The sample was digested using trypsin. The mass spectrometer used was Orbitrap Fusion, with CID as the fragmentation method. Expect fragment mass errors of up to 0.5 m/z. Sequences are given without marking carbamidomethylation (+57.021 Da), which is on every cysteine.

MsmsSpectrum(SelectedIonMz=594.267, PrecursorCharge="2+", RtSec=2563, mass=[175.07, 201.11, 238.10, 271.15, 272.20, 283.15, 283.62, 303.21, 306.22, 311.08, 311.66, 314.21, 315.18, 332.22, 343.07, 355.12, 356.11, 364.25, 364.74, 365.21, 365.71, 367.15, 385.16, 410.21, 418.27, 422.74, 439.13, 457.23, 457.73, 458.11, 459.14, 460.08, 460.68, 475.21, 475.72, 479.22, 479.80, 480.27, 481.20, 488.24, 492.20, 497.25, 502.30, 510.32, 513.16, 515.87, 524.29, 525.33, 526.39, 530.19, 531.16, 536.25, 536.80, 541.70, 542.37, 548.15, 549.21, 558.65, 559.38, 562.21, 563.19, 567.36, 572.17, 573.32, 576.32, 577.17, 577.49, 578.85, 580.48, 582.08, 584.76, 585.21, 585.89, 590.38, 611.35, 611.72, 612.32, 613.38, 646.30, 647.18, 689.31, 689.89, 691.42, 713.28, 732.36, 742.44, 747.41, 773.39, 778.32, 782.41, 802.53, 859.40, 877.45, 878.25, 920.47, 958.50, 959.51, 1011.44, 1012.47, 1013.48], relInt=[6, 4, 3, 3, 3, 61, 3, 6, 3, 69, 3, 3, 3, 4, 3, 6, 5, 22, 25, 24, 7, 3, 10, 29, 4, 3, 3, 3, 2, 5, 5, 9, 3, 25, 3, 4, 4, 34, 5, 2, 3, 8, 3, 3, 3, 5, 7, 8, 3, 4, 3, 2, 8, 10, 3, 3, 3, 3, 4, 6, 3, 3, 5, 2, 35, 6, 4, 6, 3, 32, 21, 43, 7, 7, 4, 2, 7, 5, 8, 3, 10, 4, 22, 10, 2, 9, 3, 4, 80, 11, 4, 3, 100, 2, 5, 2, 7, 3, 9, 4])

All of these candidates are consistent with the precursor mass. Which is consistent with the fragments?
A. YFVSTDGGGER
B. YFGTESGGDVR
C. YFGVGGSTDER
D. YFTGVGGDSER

A, that is, YFVSTDGGGER. b and y ion matches: 15 for A, 9 for B, 9 for C and 7 for D.

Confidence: near certain
Peak annotations: 175.07 (y(1)), 418.27 (y(4)), 475.21 (y(5)), 691.42 (y(7)), 778.32 (y(8)), 877.45 (y(9)), 311.08 (b(2)), 410.21 (b(3)), 497.25 (b(4)), 713.28 (b(6)), 457.23 (y(5)-H2O), 859.40 (y(9)-H2O), 479.22 (b(4)-H2O), 283.15 (a(2)), 585.21 (precursor-H2O++), 878.25 (y(9) isotope)